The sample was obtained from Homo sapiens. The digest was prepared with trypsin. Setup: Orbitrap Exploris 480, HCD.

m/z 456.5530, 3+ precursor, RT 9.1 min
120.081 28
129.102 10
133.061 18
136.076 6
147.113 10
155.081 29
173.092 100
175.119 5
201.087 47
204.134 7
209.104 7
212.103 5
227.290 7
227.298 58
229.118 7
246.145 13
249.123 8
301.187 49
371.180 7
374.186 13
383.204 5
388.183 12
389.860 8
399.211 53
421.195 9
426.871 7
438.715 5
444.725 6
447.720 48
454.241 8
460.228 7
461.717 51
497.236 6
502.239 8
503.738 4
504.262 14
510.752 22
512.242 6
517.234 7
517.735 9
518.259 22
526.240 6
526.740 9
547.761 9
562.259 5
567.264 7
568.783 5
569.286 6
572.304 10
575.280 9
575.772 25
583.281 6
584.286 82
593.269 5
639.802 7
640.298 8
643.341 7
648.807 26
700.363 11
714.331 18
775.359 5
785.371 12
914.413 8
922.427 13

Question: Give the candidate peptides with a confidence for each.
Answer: AEFTGRHDAHLN
Posterior probability: 0.99

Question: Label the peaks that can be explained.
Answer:
173.092 → a2
584.286 → y10++
201.087 → b2
120.081 → imm(F)
648.807 → y11++
575.772 → y10-NH3++
510.752 → y9++
133.061 → y1
246.145 → y2
575.280 → y10-H2O++
389.860 → y10+++
249.123 → int. FT
914.413 → b8
454.241 → y4
640.298 → y11-NH3++
502.239 → y9-NH3++
639.802 → y11-H2O++
209.104 → int. AH
229.118 → y2-NH3
460.228 → y8++
383.204 → y3